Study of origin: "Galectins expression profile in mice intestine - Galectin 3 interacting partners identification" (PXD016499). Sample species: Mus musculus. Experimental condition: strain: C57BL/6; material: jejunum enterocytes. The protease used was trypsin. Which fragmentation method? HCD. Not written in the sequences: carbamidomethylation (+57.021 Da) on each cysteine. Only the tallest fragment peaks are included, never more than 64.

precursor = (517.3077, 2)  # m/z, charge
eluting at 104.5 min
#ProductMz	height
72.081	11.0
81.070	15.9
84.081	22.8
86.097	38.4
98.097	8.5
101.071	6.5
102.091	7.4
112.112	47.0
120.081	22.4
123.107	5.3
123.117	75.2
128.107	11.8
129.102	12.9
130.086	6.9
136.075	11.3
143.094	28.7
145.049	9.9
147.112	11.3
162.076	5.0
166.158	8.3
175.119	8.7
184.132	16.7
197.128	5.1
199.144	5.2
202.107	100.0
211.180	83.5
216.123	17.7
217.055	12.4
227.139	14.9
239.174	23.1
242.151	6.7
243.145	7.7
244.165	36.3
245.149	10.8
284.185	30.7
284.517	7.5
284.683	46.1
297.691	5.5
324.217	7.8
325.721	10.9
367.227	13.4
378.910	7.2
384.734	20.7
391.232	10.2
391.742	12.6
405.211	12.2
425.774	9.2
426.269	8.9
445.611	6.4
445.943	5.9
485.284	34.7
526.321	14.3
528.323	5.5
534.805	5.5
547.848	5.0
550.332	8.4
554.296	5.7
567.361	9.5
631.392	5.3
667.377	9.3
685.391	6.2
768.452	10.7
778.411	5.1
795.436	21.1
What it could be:
1) (+26.02)-VIQIYFPK (85%)
PTMs: an acetaldehyde adduct on the N-terminus
Precursor mass error: +0.0 ppm
Explained intensity: 35%
Cleavages seen: 6 of 7
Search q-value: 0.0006
Source protein: Small ribosomal subunit protein mS22 (Mrps22, Q9CXW2)
Neutral mass: 1032.601 Da
Order not shown by the fragments: V1-I2
Annotated peaks: 72.081 -> immonium V; 84.081 -> immonium K-NH3; 86.097 -> immonium L/I; 98.097 -> a1; 101.071 -> immonium Q; 120.081 -> immonium F; 129.102 -> y1-H2O; 130.086 -> y1-NH3; 136.075 -> immonium Y; 147.112 -> y1; 211.180 -> a2; 227.139 -> y2-NH3; 239.174 -> b2; 244.165 -> y2; 391.232 -> y3; 405.211 -> int QIY; 554.296 -> y4; 667.377 -> y5; 778.411 -> y6-NH3; 795.436 -> y6